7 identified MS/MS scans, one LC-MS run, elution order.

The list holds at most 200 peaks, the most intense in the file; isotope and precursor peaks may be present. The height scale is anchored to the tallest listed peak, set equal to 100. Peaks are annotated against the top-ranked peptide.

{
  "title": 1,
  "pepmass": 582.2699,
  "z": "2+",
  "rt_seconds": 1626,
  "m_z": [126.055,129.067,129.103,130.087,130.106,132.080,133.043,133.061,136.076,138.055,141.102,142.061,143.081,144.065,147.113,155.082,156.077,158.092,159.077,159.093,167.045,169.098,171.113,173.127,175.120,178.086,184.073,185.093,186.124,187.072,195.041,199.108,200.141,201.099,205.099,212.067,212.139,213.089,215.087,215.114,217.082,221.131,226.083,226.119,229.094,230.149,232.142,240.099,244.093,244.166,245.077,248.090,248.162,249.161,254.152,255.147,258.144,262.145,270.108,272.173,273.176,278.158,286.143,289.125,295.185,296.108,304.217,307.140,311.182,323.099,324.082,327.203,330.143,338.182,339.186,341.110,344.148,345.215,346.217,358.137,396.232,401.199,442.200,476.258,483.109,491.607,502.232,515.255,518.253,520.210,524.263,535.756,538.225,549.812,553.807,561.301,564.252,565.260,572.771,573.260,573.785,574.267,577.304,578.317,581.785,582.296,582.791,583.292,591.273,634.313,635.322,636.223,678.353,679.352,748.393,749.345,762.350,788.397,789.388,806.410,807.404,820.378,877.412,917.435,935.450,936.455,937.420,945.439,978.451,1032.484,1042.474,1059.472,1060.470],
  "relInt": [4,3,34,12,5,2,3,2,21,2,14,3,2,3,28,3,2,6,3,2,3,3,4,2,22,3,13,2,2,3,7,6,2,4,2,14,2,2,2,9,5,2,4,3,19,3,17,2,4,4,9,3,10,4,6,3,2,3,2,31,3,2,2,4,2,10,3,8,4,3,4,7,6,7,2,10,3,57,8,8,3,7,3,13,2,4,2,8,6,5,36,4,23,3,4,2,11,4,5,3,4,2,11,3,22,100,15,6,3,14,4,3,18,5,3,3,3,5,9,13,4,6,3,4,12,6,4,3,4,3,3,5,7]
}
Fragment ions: y3 = 345.215; y1-H2O = 129.103; y1 = 147.113; b2 = 229.094; y6 = 678.353; b2-NH3 = 212.067; y4 = 476.258; y7 = 806.410; y8 = 935.450; y1-NH3 = 130.087; y5 = 577.304; b3-NH3 = 341.110; y2 = 248.162; y7-NH3 = 789.388; y3 isotope = 346.217; b3 = 358.137; y3-H2O = 327.203; y8 isotope = 936.455; a3 = 330.143; y7-H2O = 788.397; y6 isotope = 679.352; y1-H2O isotope = 130.106; a2 = 201.099; y8-H2O = 917.435; y2-H2O = 230.149
Ranked matches:
#1 NNEQTTMPTK (0.99)
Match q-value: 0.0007

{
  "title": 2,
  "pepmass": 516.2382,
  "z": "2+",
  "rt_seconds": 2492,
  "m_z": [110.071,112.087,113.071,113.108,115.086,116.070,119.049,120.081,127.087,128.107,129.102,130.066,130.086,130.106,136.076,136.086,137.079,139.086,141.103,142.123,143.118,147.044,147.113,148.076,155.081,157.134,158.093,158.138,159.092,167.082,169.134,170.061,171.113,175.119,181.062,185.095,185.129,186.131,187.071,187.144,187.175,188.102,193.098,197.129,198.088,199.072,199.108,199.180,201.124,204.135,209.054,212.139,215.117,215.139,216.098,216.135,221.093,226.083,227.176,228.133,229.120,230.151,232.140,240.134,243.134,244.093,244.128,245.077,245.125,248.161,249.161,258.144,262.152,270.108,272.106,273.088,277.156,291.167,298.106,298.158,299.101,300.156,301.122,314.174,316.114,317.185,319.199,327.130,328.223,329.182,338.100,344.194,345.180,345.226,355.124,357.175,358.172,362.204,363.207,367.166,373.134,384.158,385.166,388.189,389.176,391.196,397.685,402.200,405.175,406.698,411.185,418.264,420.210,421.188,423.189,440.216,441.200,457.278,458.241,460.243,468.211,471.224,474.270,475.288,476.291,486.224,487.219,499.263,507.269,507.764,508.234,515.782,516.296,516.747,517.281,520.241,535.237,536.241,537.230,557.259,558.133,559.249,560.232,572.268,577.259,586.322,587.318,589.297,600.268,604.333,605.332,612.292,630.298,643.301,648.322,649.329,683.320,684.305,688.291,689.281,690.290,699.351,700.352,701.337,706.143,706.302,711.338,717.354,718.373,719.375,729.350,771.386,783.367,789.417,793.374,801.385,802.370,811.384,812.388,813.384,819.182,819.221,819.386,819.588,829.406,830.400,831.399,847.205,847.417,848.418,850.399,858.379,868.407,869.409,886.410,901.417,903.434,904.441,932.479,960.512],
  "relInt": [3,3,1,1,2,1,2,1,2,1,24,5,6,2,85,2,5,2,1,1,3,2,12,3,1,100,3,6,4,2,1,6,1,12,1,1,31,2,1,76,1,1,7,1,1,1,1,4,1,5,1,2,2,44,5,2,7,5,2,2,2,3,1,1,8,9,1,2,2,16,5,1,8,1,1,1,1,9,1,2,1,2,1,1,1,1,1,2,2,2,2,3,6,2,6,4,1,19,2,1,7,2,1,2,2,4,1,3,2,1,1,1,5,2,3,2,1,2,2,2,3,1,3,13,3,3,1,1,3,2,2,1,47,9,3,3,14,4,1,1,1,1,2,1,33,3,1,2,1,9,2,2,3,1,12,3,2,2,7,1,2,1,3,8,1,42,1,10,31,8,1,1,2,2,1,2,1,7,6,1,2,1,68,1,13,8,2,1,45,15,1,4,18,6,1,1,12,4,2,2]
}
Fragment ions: immonium Y = 136.076; y1-H2O = 129.102; y8 = 868.407; y5 = 535.237; y6 = 648.322; y1 = 147.113; y3 = 291.167; y7 = 811.384; b2 = 221.093; a2 = 193.098; y1-NH3 = 130.086; y8 isotope = 869.409; y7 isotope = 812.388; immonium Y isotope = 137.079; y4 = 420.210; y2 = 204.135; y5 isotope = 536.241; y6 isotope = 649.329; y4-H2O = 402.200; b3 = 384.158; y1-H2O isotope = 130.106; y8-H2O = 850.399; y7-NH3^2 = 397.685; y7 2nd isotope = 813.384; y7-H2O = 793.374
Ranked matches:
#1 YGYIDESGK (0.99)
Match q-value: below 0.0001
Further peaks fit a co-eluting peptide: KWQDELGR, charge 2, m/z 516.27; its peaks: y1 = 175.119; y2 = 232.140; y3 = 345.226; y4 = 474.270; y5 = 589.297; y6 = 717.354; y7 = 903.434

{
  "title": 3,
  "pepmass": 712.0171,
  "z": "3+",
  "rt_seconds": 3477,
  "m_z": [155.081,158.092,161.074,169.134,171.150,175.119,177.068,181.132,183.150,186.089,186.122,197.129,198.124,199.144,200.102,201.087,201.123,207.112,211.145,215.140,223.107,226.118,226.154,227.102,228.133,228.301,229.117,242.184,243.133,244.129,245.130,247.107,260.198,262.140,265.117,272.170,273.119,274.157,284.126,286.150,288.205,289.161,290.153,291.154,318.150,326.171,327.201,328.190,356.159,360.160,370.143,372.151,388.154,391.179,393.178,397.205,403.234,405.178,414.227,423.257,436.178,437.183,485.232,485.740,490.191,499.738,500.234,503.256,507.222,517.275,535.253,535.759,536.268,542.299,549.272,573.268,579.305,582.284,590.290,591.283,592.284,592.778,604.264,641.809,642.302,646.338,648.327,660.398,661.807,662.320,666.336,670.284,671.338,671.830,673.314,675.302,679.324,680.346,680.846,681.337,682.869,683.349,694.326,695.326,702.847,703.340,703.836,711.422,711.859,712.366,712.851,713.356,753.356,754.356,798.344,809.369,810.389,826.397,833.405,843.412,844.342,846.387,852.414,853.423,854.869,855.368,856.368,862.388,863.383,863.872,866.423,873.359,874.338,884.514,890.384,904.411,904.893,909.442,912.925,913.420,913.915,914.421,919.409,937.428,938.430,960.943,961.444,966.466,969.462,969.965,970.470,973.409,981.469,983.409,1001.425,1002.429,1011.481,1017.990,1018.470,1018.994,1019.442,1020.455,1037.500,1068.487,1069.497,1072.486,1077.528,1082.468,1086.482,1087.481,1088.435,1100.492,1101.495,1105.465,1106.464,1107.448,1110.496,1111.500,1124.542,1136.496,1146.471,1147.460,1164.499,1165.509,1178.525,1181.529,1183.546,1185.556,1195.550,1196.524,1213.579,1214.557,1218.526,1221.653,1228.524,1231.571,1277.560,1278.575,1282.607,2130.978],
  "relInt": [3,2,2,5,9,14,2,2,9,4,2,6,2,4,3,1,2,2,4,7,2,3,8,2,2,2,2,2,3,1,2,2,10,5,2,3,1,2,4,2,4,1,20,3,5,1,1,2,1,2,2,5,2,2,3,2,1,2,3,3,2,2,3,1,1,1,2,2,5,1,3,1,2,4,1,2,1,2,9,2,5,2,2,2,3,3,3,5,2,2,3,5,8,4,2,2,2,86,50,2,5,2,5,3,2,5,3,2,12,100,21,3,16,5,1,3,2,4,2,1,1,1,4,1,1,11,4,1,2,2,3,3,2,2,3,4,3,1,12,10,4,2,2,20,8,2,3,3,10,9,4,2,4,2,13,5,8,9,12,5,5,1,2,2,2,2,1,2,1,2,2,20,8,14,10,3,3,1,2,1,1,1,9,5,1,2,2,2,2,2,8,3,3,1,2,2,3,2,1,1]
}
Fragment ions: y6 = 753.356; y1 = 175.119; y15^2 = 912.925; y15^2 isotope = 913.420; y16^2 = 969.462; y17^2 = 1017.990; y5 = 590.290; y16^2 isotope = 969.965; b2 = 197.129; y6 isotope = 754.356; a2 = 169.134; y16^2 2nd isotope = 970.470; y15-NH3^2 = 904.411; y15^2 2nd isotope = 913.915; y8 = 966.466; y16-NH3^2 isotope = 961.444; y16-NH3^2 = 960.943; y14^2 = 863.383; y1-NH3 = 158.092; y4 = 503.256; y9 = 1037.500; y15^2 3rd isotope = 914.421; y5-NH3 = 573.268; y14-NH3^2 = 854.869; b9^2 = 549.272; y2-NH3 = 273.119
Ranked matches:
#1 VPIVNREEC(cam)ANVYSNVDR (0.99)
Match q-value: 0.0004

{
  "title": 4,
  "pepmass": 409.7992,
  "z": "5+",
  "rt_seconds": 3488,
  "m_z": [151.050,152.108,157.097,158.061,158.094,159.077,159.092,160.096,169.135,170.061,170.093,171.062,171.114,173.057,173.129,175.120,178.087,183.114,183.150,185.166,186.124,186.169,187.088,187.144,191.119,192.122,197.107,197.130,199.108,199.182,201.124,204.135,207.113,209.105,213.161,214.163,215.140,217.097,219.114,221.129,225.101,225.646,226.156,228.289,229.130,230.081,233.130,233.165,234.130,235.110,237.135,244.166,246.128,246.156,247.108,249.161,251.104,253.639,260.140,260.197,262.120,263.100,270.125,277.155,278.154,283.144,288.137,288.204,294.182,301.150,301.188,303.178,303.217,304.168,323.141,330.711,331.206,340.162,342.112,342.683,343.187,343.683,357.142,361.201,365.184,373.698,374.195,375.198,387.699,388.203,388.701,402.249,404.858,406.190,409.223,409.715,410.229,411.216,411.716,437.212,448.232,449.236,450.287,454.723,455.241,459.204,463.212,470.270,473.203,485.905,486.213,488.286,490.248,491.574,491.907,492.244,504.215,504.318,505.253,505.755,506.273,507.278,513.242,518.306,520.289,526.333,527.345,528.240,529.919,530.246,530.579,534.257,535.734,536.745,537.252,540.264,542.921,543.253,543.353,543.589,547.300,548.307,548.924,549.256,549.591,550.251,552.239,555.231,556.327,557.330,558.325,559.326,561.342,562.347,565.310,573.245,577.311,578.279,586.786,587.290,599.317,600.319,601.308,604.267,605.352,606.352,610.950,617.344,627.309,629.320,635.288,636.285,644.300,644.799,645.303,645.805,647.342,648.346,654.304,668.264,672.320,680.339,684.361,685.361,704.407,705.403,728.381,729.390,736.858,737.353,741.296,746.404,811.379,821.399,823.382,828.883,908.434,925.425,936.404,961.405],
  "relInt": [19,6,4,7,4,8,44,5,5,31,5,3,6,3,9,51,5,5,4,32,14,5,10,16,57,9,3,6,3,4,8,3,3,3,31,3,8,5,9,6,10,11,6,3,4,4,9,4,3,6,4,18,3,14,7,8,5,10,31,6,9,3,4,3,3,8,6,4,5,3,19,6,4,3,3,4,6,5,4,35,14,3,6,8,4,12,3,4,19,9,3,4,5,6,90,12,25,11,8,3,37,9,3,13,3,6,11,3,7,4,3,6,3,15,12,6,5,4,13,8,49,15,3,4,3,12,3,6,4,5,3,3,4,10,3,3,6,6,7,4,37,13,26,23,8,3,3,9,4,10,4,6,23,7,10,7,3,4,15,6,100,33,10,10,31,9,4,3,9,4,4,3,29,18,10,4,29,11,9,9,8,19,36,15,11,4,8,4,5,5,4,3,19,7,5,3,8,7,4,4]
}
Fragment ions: y1 = 175.120; immonium W = 159.092; y3 = 448.232; y4 = 547.300; y5 = 684.361; y5^2 = 342.683; y10^2 = 644.300; y14^3 = 548.924; y14^3 isotope = 549.256; y10^2 isotope = 644.799; a2 = 187.144; y5 isotope = 685.361; y9^2 = 586.786; y12^3 = 491.574; y2-H2O = 343.187; y8^2 = 505.253; y4 isotope = 548.307; y12^3 isotope = 491.907; b11-NH3^2 = 604.267; y10^2 2nd isotope = 645.303; y3 isotope = 449.236; y14^3 2nd isotope = 549.591; y8^2 isotope = 505.755; y2 = 361.201; b2 = 215.140; b2-H2O = 197.130; y12^3 2nd isotope = 492.244; y9^2 isotope = 587.290; immonium W isotope = 160.096; y12^2 = 736.858; y10-H2O^2 = 635.288; y13^3 = 529.919; y15^3 = 610.950; y1-NH3 = 158.094; y10^2 3rd isotope = 645.805; b8^2 = 437.212; DGK internal = 301.150; HHV internal = 374.195
Ranked matches:
#1 LTWGDGKDYTSHHVSWR (0.99)
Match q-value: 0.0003

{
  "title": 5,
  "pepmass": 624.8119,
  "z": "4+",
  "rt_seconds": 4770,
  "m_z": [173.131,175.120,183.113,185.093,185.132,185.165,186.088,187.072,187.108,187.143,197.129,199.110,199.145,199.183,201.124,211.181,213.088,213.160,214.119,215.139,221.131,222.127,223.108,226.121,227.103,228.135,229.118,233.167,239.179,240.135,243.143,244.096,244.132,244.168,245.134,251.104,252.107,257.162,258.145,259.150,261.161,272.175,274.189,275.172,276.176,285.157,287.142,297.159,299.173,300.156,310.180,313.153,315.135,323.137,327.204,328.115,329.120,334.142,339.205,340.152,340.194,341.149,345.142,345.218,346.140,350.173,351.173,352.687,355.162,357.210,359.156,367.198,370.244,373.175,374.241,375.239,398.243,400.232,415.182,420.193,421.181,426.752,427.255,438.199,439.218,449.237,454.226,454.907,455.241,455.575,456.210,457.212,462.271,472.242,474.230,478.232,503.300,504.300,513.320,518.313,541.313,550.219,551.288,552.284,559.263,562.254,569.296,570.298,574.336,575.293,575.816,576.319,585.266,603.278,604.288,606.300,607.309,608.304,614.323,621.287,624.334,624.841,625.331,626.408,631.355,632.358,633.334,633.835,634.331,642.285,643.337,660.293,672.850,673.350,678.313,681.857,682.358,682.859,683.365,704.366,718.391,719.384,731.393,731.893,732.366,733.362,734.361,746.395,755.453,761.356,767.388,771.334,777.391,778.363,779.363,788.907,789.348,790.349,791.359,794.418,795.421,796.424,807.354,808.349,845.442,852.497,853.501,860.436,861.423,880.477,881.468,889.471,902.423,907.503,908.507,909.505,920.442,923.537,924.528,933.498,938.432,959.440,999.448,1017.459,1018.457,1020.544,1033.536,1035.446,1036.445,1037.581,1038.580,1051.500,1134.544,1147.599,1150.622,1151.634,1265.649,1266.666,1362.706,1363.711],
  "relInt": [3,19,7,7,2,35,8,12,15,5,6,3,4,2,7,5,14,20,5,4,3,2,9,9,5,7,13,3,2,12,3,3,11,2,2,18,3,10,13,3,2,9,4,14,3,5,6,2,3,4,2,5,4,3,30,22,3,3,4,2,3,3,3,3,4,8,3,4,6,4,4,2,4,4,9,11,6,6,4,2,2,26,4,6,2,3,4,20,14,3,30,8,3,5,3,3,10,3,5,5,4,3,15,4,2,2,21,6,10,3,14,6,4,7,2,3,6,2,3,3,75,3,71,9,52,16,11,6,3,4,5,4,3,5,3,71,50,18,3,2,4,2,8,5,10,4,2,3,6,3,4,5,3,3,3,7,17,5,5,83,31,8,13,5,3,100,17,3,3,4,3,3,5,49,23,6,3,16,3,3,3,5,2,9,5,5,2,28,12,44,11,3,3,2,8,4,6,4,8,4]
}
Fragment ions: y7 = 794.418; y12^2 = 681.857; y6 = 631.355; y12^2 isotope = 682.358; y8 = 907.503; y7 isotope = 795.421; b4-H2O = 456.210; y8 isotope = 908.507; PDD internal = 328.115; PDDKL internal = 569.296; y12^3 = 454.907; y1 = 175.120; y12^2 2nd isotope = 682.859; b7-H2O = 789.348; y6 isotope = 632.358; y10^2 = 575.816; PD internal = 213.088; y12^3 isotope = 455.241; LD internal = 229.118; b2 = 258.145; b7 = 807.354; b2-H2O = 240.135; GE internal = 187.072; KD internal = 244.132; y11^2 = 633.334; y3 = 375.239; y4 = 503.300; y5 = 574.336; y2-NH3 = 257.162; b9-H2O = 1017.459; y13^2 = 731.393; b4-H2O isotope = 457.212; y10 = 1150.622; y7 2nd isotope = 796.424; y12 = 1362.706; PD-CO internal = 185.093; b5-H2O = 603.278; TV internal = 201.124; TV-H2O internal = 183.113; y14^2 = 788.907; y11^2 isotope = 633.835; y10^2 isotope = 576.319; VP internal = 197.129; y11 = 1265.649; PDDKL internal isotope = 570.298; b3-H2O = 355.162; y8 2nd isotope = 909.505; y13^2 isotope = 731.893; b7-H2O isotope = 790.349; y12-NH3^2 = 673.350; b9-H2O isotope = 1018.457; DDKL internal = 472.242; b7-H2O 2nd isotope = 791.359; b8-H2O = 902.423; GELD internal = 415.182; y10 isotope = 1151.634; DDK internal = 359.156; y12 isotope = 1363.711; b6-H2O = 660.293; b3 = 373.175; GEL internal = 300.156; y2 = 274.189; y12^2 3rd isotope = 683.365; b5 = 621.287; y12^3 2nd isotope = 455.575; a7 = 779.363; TV-CO internal = 173.131; y12-H2O^2 = 672.850; PDD internal isotope = 329.120; b8 = 920.442; FGE internal = 334.142; y15^2 = 845.442; b2 isotope = 259.150; y11^2 2nd isotope = 634.331; y7-NH3 = 777.391; y4 isotope = 504.300; KLYG internal = 462.271; b6 = 678.313; y4-H2O^2 = 243.143; b10 = 1134.544; y6-NH3 = 614.323; b10-NH3^2 = 559.263; KD internal isotope = 245.134; YGAQ internal = 420.193
Ranked matches:
#1 EKDTFGELDVPDDKLYGAQTVR (0.99)
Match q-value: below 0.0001
Further peaks fit a co-eluting peptide: LVNAPELLQPR, charge 2, m/z 625.37; its peaks: b2 = 213.160; y2 = 272.175; b3 = 327.204; b4 = 398.243; y3 = 400.232; y4 = 513.320; b6 = 624.334; y7 = 852.497; y8 = 923.537; y9 = 1037.581

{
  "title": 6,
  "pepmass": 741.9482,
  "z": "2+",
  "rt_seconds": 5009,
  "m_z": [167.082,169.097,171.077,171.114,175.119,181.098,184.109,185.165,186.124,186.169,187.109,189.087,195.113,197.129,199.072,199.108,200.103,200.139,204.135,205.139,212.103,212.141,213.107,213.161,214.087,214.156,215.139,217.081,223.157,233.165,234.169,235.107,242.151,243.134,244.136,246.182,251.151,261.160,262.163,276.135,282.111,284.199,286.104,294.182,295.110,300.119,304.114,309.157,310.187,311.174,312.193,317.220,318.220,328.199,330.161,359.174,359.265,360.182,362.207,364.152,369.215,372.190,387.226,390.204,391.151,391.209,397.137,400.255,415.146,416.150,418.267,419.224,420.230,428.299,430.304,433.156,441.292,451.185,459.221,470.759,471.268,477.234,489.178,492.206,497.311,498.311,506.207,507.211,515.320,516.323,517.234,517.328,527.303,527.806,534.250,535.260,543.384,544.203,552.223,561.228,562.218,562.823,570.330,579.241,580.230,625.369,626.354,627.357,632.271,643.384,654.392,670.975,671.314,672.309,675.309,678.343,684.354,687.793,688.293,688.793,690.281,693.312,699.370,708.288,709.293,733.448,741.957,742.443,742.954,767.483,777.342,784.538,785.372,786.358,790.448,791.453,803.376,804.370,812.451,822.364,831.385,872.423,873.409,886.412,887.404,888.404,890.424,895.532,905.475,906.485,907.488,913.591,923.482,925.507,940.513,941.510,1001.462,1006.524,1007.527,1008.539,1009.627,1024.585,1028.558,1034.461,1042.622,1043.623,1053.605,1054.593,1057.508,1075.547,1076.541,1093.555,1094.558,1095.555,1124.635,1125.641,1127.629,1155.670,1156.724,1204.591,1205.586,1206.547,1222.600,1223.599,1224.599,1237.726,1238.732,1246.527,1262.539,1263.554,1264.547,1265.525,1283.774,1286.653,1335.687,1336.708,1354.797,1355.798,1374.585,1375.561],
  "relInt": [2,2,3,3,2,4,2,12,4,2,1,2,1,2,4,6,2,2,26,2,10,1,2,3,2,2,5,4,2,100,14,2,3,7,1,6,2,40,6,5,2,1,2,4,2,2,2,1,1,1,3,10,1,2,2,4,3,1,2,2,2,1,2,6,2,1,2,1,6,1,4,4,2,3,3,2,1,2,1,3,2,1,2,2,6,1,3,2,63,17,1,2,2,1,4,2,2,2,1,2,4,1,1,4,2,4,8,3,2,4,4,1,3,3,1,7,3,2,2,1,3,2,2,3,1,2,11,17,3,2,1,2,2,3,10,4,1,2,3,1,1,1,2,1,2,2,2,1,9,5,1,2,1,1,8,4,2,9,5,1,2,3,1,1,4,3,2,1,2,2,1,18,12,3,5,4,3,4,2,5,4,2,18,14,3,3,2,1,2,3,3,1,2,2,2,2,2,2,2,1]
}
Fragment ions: b8 = 940.513; y2 = 246.182; b10 = 1124.635; b8 isotope = 941.510; y9 = 1042.622; b10 isotope = 1125.641; y4 = 430.304; y3 = 359.265; b8^2 = 470.759; b7 = 812.451; b11 = 1237.726; y9 isotope = 1043.623; b9^2 = 527.303; y12 = 1354.797; b9 = 1053.605; b3 = 328.199; b11 isotope = 1238.732; y12 isotope = 1355.798; b6 = 699.370; b2 = 200.139; y11 = 1283.774; y7 = 784.538; y5 = 543.384; b3-NH3 = 311.174; b5 = 570.330; b3-H2O = 310.187; b9^2 isotope = 527.806; b10^2 = 562.823; b8-NH3 = 923.482
Ranked matches:
#1 KAQLEELQIALVK (0.90)
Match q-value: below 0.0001
Further peaks fit a co-eluting peptide: FLESTDFQPTIGK, charge 2, m/z 741.88; its peaks: y2 = 204.135; b2 = 261.160; y3 = 317.220; b3 = 390.204; y4 = 418.267; b4 = 477.234; y5 = 515.320; b6 = 693.312; y7 = 790.448; y8 = 905.475; y9 = 1006.524; y10 = 1093.555; y11 = 1222.600; y12 = 1335.687

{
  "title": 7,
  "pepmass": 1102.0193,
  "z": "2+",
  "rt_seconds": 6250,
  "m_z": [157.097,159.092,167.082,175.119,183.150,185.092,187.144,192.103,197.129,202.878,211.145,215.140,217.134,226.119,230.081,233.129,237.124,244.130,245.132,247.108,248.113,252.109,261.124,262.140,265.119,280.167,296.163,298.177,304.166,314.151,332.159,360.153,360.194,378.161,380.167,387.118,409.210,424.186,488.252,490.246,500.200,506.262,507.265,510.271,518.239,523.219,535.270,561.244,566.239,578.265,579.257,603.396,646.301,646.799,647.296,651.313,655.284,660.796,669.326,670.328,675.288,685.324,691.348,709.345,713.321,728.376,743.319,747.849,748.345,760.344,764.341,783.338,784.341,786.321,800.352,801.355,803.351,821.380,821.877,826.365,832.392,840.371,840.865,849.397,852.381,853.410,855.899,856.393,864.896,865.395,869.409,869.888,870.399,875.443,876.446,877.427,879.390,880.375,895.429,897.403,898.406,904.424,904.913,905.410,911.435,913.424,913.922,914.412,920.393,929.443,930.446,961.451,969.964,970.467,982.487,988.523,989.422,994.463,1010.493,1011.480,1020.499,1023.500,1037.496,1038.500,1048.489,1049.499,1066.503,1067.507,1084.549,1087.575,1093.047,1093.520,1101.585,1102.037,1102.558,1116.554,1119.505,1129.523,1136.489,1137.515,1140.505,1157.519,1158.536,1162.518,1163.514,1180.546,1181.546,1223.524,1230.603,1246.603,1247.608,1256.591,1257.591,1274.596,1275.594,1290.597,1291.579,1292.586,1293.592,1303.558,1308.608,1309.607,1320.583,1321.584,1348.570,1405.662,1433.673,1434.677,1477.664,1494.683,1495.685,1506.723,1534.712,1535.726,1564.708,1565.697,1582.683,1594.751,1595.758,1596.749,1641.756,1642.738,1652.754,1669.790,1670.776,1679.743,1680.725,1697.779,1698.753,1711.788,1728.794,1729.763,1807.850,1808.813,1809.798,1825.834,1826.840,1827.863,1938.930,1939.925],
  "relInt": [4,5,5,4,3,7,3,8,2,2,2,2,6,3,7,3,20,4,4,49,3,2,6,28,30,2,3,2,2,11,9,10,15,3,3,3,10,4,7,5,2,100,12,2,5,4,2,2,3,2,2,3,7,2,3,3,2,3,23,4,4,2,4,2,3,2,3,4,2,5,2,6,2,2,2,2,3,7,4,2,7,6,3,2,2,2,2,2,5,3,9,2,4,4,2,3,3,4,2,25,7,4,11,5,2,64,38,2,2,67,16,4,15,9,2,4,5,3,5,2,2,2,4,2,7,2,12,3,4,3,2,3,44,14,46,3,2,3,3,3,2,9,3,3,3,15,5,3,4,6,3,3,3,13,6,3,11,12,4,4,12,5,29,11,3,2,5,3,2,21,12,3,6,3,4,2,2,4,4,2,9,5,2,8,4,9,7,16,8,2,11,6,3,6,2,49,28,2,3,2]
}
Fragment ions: y4 = 506.262; y7 = 929.443; y14^2 = 913.424; b2-H2O = 247.108; y14 = 1825.834; y14^2 isotope = 913.922; b2 = 265.119; y14 isotope = 1826.840; y2 = 262.140; y5 = 669.326; y11 = 1494.683; a2 = 237.124; b13 = 1697.779; y7 isotope = 930.446; y9 = 1180.546; b3-H2O = 360.194; y15^2 = 969.964; b10 = 1274.596; y8 = 1066.503; y10 = 1308.608; y11 isotope = 1495.685; y4 isotope = 507.265; y10-NH3 isotope = 1292.586; PSF-H2O internal = 314.151; y13 = 1728.794; y10-NH3 = 1291.579; y14-NH3^2 = 904.913; y3 = 409.210; PSF internal = 332.159; y15^2 isotope = 970.467; y12 = 1641.756; a13 = 1669.790; PS internal = 185.092; y4-H2O = 488.252; y6 = 832.392; y8-H2O = 1048.489; PSFWQ internal = 646.301; y12^2 = 821.380; PYYPFD internal = 783.338; y14-NH3 = 1808.813; b12 = 1534.712; a10 = 1246.603; b10 isotope = 1275.594; PY internal = 261.124; PSFW internal = 518.239; y14-NH3^2 isotope = 905.410; immonium W = 159.092; y13^2 = 864.896; y9 isotope = 1181.546; PSFWQN internal = 760.344; y10 isotope = 1309.607; PS-H2O internal = 167.082; y2-H2O = 244.130; y5 isotope = 670.328; y11^2 = 747.849; b6-H2O = 691.348; y14-H2O^2 = 904.424; PYY internal = 424.186; PS-CO internal = 157.097; y10-NH3 2nd isotope = 1293.592; y12^2 isotope = 821.877; y15-NH3^2 = 961.451; YPFD internal = 523.219; y5-H2O = 651.313; a12 = 1506.723; y8 isotope = 1067.507; y10-H2O = 1290.597; TL-CO internal = 187.144; y9-NH3 = 1163.514; y13^2 isotope = 865.395; b12 isotope = 1535.726; b2-H2O isotope = 248.113; a10 isotope = 1247.608; b10-H2O isotope = 1257.591; QNH internal = 380.167; PY-CO internal = 233.129; LP-CO internal = 183.150; y15 = 1938.930; b10-H2O = 1256.591; b7-H2O = 877.427; y11-NH3 = 1477.664; y7-H2O = 911.435; HPYY internal = 561.244; LP internal = 211.145; LPS internal = 298.177; y8-H2O isotope = 1049.499; y13-H2O^2 isotope = 856.393; y16-H2O^2 = 1011.480; y13-H2O^2 = 855.899; y11^2 isotope = 748.345; b8 = 1023.500; b7 = 895.429; TL-H2O internal = 197.129; NH internal = 252.109; PYYPFD internal isotope = 784.341; y15 isotope = 1939.925; LPS-H2O internal = 280.167; TL internal = 215.140; b13^2 = 849.397
Ranked matches:
#1 YTLPSFWQNHPYYPFDK (0.99)
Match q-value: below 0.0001

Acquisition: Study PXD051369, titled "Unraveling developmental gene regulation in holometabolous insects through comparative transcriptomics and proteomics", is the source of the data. Sample source (organism): Bombyx mori. Sample details: material: whole animal; time: pupa, day 3 post-pupation; stage: pupa. The proteins were cleaved with trypsin. Instrument used: Orbitrap Exploris 480. Fragmentation used: HCD.